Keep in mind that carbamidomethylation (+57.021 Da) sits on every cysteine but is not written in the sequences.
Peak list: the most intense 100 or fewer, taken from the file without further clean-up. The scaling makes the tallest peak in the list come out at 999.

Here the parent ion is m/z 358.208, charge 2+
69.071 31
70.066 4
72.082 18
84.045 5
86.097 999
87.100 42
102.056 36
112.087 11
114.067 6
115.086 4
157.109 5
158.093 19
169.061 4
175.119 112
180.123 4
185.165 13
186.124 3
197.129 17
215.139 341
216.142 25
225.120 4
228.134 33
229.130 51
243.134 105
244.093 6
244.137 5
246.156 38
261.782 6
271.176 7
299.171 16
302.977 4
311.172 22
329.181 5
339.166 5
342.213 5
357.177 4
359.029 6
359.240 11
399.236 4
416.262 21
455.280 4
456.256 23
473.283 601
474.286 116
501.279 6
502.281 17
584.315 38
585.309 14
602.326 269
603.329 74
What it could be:
  IEGGIAR 99%
Modified residues: none
Molecular formula: C30H54N10O10
Share of listed intensity explained: 93%
Cleavages seen: 5 of 6
From protein: ATP synthase subunit b (atpF, Q0RDB0)
Position in protein: 62-68
Protein's organism: Frankia alni
Precursor neutral mass: 714.401 Da
Assigned peaks: 175.119 = y1, 246.156 = y2, 416.262 = y4, 473.283 = y5, 602.326 = y6, 243.134 = b2, 157.109 = y1-H2O, 158.093 = y1-NH3, 229.130 = y2-NH3, 342.213 = y3-NH3, 399.236 = y4-NH3, 456.256 = y5-NH3, 584.315 = y6-H2O, 339.166 = b4-H2O, 215.139 = a2, 228.134 = GGI internal, 244.093 = EGG internal, 299.171 = GGIA internal, 357.177 = EGGI internal, 84.045 = imm E-H2O, 86.097 = imm L/I, 102.056 = imm E, 112.087 = imm R-NH3, 87.100 = imm L/I iso1, 216.142 = a2 iso1, 244.137 = b2 iso1, 474.286 = y5 iso1, 603.329 = y6 iso1

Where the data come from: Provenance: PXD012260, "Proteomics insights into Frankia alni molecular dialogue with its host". Origin (species): Frankia alni ACN14a. Sample conditions: strain: ACN14a. Peptides were produced with trypsin as the protease. Acquisition instrument: Q Exactive.